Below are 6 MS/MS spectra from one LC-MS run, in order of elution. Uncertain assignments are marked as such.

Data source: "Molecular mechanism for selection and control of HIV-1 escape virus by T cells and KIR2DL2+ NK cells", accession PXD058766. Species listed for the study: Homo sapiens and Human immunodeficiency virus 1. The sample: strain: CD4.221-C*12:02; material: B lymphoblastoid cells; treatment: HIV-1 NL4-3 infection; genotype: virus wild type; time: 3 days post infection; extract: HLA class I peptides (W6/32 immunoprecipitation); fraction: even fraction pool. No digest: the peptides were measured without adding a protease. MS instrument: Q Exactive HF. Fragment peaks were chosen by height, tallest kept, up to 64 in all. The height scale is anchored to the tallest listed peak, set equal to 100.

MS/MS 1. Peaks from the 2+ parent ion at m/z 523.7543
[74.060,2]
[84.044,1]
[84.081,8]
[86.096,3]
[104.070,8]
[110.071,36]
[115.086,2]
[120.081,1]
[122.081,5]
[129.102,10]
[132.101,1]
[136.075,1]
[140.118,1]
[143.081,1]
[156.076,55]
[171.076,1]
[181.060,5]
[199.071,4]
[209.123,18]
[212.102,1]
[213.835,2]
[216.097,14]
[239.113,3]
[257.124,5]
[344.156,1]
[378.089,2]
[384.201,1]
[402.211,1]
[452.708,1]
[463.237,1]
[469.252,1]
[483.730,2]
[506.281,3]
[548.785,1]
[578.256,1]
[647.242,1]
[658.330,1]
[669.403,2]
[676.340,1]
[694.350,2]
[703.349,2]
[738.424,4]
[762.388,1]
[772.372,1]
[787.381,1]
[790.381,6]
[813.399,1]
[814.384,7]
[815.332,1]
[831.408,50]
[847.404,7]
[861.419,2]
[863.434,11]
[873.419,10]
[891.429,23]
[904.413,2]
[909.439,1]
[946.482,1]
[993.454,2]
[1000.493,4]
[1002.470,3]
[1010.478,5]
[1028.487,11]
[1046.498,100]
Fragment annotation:
- 156.076: y1 +H
- 257.124: y2 +T
- 344.156: y3 +S
- 578.256: y5 +FS
- 831.408: y7 +PR
- 216.097: b2 +SQ
- 469.252: b4 +PR
- 703.349: b6 +FS
- 790.381: b7 +S
- 891.429: b8 +T
- 239.113: y2-H2O
- 813.399: y7-H2O
- 814.384: y7-NH3
- 199.071: b2-NH3
- 772.372: b7-H2O
- 873.419: b8-H2O
- 762.388: a7
- 863.434: a8
- 1046.498: p
- 676.340: int. PRFSST
- 74.060: T immonium
- 84.044: Q-NH3 immonium
- 110.071: H immonium
- 120.081: F immonium
Suggested sequence: SQPRFSSTH
Match confidence: 99%
Calculated mass: 1045.4941 Da
Protein match: Alpha-ketoglutarate-dependent dioxygenase FTO (FTO, Q9C0B1)
Residues: 313-321
Taxon: Homo sapiens
Residues the ladder does not order: S1-Q2, P3-R4, F5-S6

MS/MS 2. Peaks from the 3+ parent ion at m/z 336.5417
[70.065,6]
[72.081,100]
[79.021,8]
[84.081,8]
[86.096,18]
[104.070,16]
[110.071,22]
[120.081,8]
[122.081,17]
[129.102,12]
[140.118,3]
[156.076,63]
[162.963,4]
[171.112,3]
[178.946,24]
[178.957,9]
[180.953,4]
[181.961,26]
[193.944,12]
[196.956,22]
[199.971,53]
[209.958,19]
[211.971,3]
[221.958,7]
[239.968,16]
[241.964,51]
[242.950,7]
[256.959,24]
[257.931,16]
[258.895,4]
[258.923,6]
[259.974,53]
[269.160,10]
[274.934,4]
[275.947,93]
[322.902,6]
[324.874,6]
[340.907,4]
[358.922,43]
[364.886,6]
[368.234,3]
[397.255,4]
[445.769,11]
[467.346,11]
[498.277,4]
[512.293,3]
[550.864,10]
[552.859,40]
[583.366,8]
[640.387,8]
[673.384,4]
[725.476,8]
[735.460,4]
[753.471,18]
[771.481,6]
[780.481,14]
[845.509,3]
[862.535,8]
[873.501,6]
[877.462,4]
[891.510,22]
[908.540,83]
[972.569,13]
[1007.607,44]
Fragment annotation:
- 269.160: y2 +HI
- 397.255: y3 +K
- 780.481: y6 +RNL
- 908.540: y7 +Q
- 498.277: b4
- 891.510: y7-NH3
- 1007.607: p
- 512.293: int. QRNL
- 72.081: V immonium
- 84.081: K-NH3 immonium
- 86.096: L/I immonium
- 110.071: H immonium
Suggested sequence: VQRNLKHI
Match confidence: 40%
Other candidates: VQRGGIKLH (confidence 40%)
Different peptides fit this precursor.

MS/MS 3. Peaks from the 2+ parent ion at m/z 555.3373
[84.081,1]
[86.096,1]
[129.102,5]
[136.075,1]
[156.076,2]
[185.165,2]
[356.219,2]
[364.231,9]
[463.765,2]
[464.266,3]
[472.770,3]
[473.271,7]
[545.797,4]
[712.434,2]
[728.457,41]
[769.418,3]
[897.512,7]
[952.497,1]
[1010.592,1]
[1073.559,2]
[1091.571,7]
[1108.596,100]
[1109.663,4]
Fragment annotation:
- 156.076: y1 +H
- 769.418: y7
- 897.512: y8 +K
- 1010.592: y9 +I
- 185.165: a2
- 1109.663: p
- 84.081: K-NH3 immonium
- 86.096: L/I immonium
Suggested sequence: VIKSVGKIEH
Match confidence: 90%
Calculated mass: 1108.6604 Da
Protein match: DNA damage-binding protein 1 (DDB1, Q16531)
Residues: 1061-1070
Taxon: Homo sapiens
Residues the ladder does not order: S4-E9

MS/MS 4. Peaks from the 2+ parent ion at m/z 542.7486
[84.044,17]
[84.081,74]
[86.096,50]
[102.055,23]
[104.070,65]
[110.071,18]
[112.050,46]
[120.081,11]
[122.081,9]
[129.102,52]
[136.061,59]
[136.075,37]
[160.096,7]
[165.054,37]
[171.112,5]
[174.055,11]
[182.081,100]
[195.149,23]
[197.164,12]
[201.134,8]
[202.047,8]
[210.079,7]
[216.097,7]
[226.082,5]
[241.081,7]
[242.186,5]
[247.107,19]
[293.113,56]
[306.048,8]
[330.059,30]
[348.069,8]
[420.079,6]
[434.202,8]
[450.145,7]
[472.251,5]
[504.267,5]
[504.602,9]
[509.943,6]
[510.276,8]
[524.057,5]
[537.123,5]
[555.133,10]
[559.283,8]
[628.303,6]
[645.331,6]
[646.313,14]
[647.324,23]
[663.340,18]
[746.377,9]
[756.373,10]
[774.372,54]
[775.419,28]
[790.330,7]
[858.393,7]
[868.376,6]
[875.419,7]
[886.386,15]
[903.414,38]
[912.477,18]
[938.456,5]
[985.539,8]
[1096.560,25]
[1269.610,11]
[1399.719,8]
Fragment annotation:
- 182.081: y1 +Y
- 472.251: b4
- 559.283: b5 +S
- 646.313: b6 +S
- 774.372: b7 +Q
- 903.414: b8 +E
- 293.113: y2-H2O
- 628.303: b6-H2O
- 886.386: b8-NH3
- 746.377: a7
- 875.419: a8
- 84.044: E-H2O immonium
- 86.096: L/I immonium
- 102.055: E immonium
- 136.075: Y immonium
Suggested sequence: LSRDSSQEY
Match confidence: 99%
Calculated mass: 1083.4833 Da
Residues the ladder does not order: L1-D4

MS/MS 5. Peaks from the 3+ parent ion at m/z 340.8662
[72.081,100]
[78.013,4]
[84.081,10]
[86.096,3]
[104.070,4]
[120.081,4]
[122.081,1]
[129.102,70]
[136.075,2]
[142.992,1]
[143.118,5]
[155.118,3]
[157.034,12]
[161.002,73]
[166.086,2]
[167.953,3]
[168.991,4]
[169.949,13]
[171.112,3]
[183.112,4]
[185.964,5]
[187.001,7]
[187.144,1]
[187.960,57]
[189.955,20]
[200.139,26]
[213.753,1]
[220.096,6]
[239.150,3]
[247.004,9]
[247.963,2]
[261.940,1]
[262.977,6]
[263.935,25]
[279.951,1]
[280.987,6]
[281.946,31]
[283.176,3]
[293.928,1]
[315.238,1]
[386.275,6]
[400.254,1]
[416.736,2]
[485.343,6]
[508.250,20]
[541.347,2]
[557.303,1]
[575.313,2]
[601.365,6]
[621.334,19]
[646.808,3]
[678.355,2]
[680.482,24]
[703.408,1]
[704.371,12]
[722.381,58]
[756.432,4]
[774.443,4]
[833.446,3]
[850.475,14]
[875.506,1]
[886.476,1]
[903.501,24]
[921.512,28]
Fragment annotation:
- 166.086: y1 +F
- 508.250: y4 +GRE
- 621.334: y5 +L
- 722.381: y6 +T
- 850.475: y7 +K
- 921.512: y8 +A
- 171.112: b2 +VA
- 400.254: b4 +KT
- 704.371: y6-H2O
- 833.446: y7-NH3
- 416.736: y7-H2O 2+
- 903.501: y8-H2O
- 143.118: a2
- 72.081: V immonium
- 84.081: K-NH3 immonium
- 86.096: L/I immonium
- 120.081: F immonium
Suggested sequence: VAKTLGREF
Match confidence: 99%
Calculated mass: 1019.5764 Da
Protein match: Lon protease homolog 2, peroxisomal (LONP2, Q86WA8)
Residues: 388-396
Taxon: Homo sapiens
Residues the ladder does not order: G6-E8

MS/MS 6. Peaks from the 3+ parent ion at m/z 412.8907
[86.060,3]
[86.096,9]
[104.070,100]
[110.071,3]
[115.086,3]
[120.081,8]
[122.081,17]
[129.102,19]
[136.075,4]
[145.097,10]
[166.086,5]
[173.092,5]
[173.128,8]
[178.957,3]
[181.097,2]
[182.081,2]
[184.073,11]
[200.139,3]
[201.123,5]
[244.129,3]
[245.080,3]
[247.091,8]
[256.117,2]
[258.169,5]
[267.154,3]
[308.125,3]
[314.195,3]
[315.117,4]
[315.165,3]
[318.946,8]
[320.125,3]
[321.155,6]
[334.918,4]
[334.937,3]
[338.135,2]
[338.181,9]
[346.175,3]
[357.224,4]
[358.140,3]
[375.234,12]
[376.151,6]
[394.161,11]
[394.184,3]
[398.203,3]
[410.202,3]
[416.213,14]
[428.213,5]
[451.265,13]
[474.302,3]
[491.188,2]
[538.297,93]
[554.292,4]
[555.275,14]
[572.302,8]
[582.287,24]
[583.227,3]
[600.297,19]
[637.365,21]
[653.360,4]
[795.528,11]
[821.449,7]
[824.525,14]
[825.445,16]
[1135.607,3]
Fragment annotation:
- 182.081: y1 +Y
- 338.181: y2 +R
- 451.265: y3 +I
- 538.297: y4 +S
- 637.365: y5 +V
- 821.449: y7 +PS
- 1135.607: y10 +AKD
- 173.092: b2 +TA
- 416.213: b4 +KD
- 600.297: b6 +PS
- 321.155: y2-NH3
- 398.203: b4-H2O
- 582.287: b6-H2O
- 145.097: a2
- 572.302: a6
- 315.165: int. AKD
- 357.224: int. SIR
- 428.213: int. KDPS
- 86.096: L/I immonium
- 136.075: Y immonium
Suggested sequence: TAKDPSVSIRY
Match confidence: 99%
Calculated mass: 1235.6510 Da
Protein match: Biorientation of chromosomes in cell division protein 1-like 1 (BOD1L1, Q8NFC6)
Residues: 2515-2525
Taxon: Homo sapiens
Residues the ladder does not order: K3-D4, P5-S6